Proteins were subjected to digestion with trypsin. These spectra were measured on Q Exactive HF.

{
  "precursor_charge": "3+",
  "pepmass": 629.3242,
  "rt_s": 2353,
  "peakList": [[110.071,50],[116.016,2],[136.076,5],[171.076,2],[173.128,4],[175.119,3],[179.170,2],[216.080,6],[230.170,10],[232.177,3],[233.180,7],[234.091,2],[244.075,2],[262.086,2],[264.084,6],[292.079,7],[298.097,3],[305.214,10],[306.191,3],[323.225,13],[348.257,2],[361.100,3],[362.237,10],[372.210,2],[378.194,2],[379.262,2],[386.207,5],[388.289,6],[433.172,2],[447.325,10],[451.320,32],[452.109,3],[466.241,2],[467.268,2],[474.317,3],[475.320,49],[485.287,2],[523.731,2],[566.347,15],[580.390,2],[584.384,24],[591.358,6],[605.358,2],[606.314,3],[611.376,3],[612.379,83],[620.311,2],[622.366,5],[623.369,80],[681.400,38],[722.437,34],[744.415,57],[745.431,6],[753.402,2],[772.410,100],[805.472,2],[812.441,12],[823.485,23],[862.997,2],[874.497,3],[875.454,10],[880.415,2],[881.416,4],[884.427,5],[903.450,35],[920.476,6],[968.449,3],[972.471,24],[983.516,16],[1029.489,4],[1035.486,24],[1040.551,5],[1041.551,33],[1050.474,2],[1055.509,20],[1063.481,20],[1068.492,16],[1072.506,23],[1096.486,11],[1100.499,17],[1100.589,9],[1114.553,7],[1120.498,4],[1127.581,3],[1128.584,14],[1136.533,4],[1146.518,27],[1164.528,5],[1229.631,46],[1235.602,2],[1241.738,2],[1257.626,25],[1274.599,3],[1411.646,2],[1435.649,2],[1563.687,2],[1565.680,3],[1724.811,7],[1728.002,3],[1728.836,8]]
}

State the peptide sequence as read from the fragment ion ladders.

With m/z 629.3242 and charge 3+, the precursor has a neutral mass of 1884.951 Da.

In the y series, reading runs from the C-terminus and begins at water plus a proton (19.018):
y1 451.320: +432.302 = K(+304.21)
y2 566.347: +115.027 = D
y3 623.369: +57.022 = G
y4 722.437: +99.068 = V
y5 823.485: +101.048 = T
y6 983.516: +160.031 = C(+57.02)
y7 1114.553: +131.037 = M
y9 1411.646: +297.093 = tentatively C(+57.02) + H, order unknown
Last y ion to MH+: 474.31 = tentatively A + V, or G + L/I, after taking off the terminal +304.21, order unknown

Stepping through the b ions from the N-terminus, beginning from a proton (1.007):
b1 362.237: +361.230 = G with the terminal +304.21
b2 475.320: +113.083 = L/I
b3 612.379: +137.059 = H
b4 772.410: +160.031 = C(+57.02)
b5 903.450: +131.040 = M
b6 1063.481: +160.031 = C(+57.02)
b7 1164.528: +101.047 = T
b? 1435.649: +271.121 = tentatively D + R, order unknown
Whole peptide (MH+, less water) minus the last b ion: 432.30 = K(+304.21)

matched_peptide = (tmtpro)-GLHC(cam)MC(cam)TVGDK(tmtpro); calculated_mass = 1884.951 Da. Telling L from I takes more than these masses.

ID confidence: 99%
Fragment ions:
y1 +K(tmtpro) 451.320
y2 +D 566.347
y3 +G 623.369
y4 +V 722.437
y5 +T 823.485
y6 +C(cam) 983.516
y7 +M 1114.553
y9 +HC(cam) 1411.646
b1 +(tmtpro)-G 362.237
b2 +L 475.320
b3 +H 612.379
b4 +C(cam) 772.410
b5 +M 903.450
b6 +C(cam) 1063.481
b7 +T 1164.528
b10 +VGD 1435.649
y3-H2O 605.358
y5-H2O 805.472
b7-H2O 1146.518
a2 447.325
a3 584.384
a4 744.415
a5 875.454
a6 1035.486
a7 1136.533
int. C(cam)T-CO 234.091
int. C(cam)T-H2O 244.075
int. C(cam)T 262.086
int. C(cam)M-CO 264.084
int. C(cam)M 292.079
int. HC(cam) 298.097
int. C(cam)MC(cam) 452.109
Imm-H 110.071
tag ion 305.214